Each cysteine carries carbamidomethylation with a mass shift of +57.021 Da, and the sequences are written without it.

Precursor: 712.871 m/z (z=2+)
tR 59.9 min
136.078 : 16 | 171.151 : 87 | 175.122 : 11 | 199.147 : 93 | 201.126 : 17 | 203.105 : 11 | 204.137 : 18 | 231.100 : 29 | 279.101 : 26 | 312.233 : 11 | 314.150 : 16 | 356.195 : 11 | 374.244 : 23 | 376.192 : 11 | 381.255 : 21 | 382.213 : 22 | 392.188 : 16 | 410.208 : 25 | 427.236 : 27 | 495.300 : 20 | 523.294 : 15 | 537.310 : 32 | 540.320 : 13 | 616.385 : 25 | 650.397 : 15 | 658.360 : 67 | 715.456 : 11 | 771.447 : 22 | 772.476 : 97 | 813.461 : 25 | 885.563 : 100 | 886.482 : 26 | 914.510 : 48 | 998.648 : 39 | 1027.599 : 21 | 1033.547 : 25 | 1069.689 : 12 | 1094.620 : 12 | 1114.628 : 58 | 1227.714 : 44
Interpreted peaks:
mz,ion
175.122,y1
658.360,y6
771.447,y7
886.482,y8
1033.547,y9
279.101,b2
392.188,b3
136.078,Imm-Y
Proposed sequence: YDLFDLPISGER, probability 90%
Formula: C65H97N15O21 | Calculated monoisotopic mass: 1423.6983 Da | Intensity explained: 17% | Bonds covered: 6 of 11 | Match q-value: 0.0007 | From protein: U32 family peptidase (RAK27_03605, A0AAW9JZH7) | Position in protein: 204-215 | Species: Carnobacterium maltaromaticum | Measured neutral mass: 1423.727 Da | Residues whose order the peaks leave open: Y1-D2, P7-E11
Another precursor seems to contribute: VVISLTYIYGIGK, 2+, precursor 713.43. Ions: b2 199.147, y2 204.137, b3 312.233, y4 374.244, y5 537.310, y6 650.397, y7 813.461, y8 914.510, y9 1027.599, y10 1114.628, y11 1227.714

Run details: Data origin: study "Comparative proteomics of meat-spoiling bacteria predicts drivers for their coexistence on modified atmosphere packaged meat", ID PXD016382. The digestion used trypsin. Peptides were fragmented with HCD and the spectra were recorded on Q Exactive HF-X.